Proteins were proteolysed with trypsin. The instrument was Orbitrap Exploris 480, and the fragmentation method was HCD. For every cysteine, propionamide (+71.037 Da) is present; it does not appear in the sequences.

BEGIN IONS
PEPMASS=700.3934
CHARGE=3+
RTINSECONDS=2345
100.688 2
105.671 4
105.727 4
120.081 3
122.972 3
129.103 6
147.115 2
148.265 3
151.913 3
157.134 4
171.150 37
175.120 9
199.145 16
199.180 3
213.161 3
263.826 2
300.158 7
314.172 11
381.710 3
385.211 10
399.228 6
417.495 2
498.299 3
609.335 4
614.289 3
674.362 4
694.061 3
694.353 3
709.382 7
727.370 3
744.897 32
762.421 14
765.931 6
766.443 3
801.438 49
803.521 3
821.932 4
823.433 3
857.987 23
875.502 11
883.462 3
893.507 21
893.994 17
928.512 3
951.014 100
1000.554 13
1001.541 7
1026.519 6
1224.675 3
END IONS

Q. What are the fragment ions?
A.
951.014	y17++
801.438	y14++
171.150	a2
744.897	y13++
857.987	y15++
893.507	y16++
199.145	b2
762.421	y6
1000.554	y18++
314.172	b3
875.502	y7
385.211	b4
175.120	y1
709.382	y12++
300.158	internal DAL
765.931	b15-NH3++
399.228	internal VDAL
609.335	y10++
1224.675	b12
381.710	y6++
498.299	b5
120.081	imm F

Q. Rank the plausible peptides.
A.
1. VVDALIAAERADIPLTFER - confident

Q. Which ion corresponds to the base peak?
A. m/z 951.014 is y17++: the last 17 residues (DALIAAERADIPLTFER), charge 2+.

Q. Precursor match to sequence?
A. Referenced to the computed m/z of 700.3880, the error is +7.7 ppm.